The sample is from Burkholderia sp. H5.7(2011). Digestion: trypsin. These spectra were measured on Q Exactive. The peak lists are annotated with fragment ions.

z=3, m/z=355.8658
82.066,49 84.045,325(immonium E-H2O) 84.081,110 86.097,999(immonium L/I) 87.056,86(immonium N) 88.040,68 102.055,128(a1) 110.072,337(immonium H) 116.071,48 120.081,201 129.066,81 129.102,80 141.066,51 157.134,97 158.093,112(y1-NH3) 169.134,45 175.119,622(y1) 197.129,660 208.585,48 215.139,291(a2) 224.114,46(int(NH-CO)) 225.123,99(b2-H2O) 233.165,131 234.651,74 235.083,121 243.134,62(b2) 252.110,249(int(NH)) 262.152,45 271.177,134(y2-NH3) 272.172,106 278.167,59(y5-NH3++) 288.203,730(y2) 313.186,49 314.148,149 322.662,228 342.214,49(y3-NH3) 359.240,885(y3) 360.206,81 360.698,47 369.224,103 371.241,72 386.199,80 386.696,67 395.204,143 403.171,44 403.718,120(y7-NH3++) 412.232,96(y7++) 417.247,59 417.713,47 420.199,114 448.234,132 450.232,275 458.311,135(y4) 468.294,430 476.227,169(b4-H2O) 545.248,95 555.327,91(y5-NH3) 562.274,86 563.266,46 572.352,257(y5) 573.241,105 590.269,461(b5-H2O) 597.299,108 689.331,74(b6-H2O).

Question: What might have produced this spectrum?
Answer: ELNHNVALR
Assignment confidence: 99%

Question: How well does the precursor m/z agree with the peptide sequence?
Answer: Error +2.7 ppm vs. calculated m/z 355.8648.

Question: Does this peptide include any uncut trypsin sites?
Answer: None were missed.